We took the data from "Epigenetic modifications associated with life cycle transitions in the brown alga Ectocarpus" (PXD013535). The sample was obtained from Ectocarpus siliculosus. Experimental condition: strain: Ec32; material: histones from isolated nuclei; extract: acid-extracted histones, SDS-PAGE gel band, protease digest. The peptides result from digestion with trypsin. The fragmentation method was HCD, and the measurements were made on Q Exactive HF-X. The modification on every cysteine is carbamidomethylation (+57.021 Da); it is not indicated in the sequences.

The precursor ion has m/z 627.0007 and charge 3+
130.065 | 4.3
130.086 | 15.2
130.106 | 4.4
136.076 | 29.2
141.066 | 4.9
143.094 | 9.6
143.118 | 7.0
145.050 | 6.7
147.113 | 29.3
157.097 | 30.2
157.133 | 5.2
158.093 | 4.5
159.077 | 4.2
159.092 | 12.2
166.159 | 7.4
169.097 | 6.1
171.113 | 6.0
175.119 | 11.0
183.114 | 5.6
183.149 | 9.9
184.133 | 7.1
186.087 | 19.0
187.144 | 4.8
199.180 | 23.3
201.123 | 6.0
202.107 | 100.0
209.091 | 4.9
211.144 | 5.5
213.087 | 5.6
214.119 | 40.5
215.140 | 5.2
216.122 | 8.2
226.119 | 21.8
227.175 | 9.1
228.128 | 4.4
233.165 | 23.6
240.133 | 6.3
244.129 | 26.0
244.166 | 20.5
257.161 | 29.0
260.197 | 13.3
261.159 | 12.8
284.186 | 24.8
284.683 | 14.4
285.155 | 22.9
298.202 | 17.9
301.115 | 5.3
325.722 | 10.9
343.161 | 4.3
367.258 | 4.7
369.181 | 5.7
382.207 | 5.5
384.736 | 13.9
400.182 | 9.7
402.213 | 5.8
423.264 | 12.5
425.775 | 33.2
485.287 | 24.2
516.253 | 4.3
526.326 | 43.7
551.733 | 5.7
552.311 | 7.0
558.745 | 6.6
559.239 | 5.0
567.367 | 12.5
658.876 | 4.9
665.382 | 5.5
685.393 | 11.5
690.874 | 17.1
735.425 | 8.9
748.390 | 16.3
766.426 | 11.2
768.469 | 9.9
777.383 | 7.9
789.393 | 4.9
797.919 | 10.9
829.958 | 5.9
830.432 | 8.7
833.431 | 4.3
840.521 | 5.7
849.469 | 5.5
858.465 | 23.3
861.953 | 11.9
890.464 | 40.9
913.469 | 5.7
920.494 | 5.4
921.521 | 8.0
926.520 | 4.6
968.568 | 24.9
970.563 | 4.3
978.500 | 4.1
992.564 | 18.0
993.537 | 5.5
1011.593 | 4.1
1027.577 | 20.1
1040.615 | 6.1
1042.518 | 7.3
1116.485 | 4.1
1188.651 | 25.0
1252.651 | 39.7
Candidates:
* VGGAVDKPLEM(ox)TLEYIK (confidence 99%)
Mods: oxidation on M11
Calculated mass: 1877.9809 Da
Explained intensity: 36%
From protein: NAD(P)H-Nitrate reductase (Nia, D8LQI2)
Position in protein: 112-128
Species: Ectocarpus siliculosus
Measured neutral mass: 1877.980 Da
Order not shown by the fragments: P8-L9, L13-E14
Ion assignments: 890.464 y16++, 214.119 b3, 1252.651 y10, 157.097 b2, 147.113 y1, 136.076 Imm-Y, 257.161 a4, 1188.651 y10-CH4SO, 858.465 y16-CH4SO++, 285.155 b4, 186.087 int(GGA), 690.874 y11++, 748.390 y12++, 130.086 y1-NH3, 260.197 y2, 423.264 y3, 861.953 y15++, 766.426 y6, 797.919 y13++, 1042.518 y8, 829.958 y15-CH4SO++, 913.469 y7, 665.382 y5, 849.469 y7-CH4SO, 658.876 y11-CH4SO++, 343.161 int(GAVD)